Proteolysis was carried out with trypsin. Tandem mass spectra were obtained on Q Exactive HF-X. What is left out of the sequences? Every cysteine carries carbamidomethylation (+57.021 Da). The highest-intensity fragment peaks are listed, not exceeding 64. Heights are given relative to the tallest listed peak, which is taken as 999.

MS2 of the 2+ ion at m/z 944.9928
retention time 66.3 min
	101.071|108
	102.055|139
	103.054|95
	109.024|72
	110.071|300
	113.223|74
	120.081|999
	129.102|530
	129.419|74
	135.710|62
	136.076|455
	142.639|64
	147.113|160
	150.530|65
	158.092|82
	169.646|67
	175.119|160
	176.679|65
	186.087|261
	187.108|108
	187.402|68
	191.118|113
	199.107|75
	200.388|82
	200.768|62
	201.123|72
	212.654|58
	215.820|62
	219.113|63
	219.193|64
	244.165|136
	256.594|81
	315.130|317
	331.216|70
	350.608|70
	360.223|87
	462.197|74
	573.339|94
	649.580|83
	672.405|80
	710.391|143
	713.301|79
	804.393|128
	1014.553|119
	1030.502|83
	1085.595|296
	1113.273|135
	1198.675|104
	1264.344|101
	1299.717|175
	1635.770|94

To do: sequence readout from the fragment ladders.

Given a precursor m/z of 944.9928 and a charge of 2+, the neutral mass equals 1887.971 Da.

y-ion ladder, read starting at the C-terminus, from H2O plus a proton (19.018):
y1 147.113: +128.095 = K
y? 360.223: +213.110 = a gap that could be G + R, or N + V
y? 573.339: +213.116 = a gap that could be G + R, or N + V
y? 672.405: +99.066 = V
y? 1014.553: +342.148 = a gap of unknown composition
y? 1085.595: +71.042 = A
y? 1198.675: +113.080 = L/I
y? 1299.717: +101.042 = T
Beyond the last y ion, up to the whole peptide (MH+): 589.26 = a gap of unknown composition

b series, N-terminal residue first, counted from a proton (1.007):
b2 186.087: +185.080 = a gap that could be A + N, or G + Q
b3 315.130: +129.043 = E
b4 462.197: +147.067 = F
b? 804.393: +342.196 = a gap that could be R + W

Between the cleavages of b 462.197 and y 1299.717, by the precursor mass: 128.07 = Q

These steps get as far as (185.080 Da)EFQTLA(342.148 Da)V(213.116 Da)(213.110 Da)K, leaving the gaps open. Any L could be I.

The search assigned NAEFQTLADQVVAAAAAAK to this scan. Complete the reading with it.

Gap 185.080 -> NA (185.080)
Gap 342.148 -> DQV (342.154)
Gap 213.116 -> AAA (213.111)
Gap 213.110 -> AAA (213.111)
The whole peptide comes to 1887.969 Da, against 1887.971 measured.

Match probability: 99%
Fragment annotation:
- 101.071: Q immonium
- 102.055: E immonium
- 120.081: F immonium
- 129.102: y1-H2O
- 147.113: y1
- 158.092: a2
- 186.087: b2
- 201.123: y2-NH3
- 315.130: b3
- 360.223: y4
- 462.197: b4
- 573.339: y7
- 672.405: y8
- 804.393: b7
- 1014.553: y11
- 1085.595: y12
- 1198.675: y13
- 1299.717: y14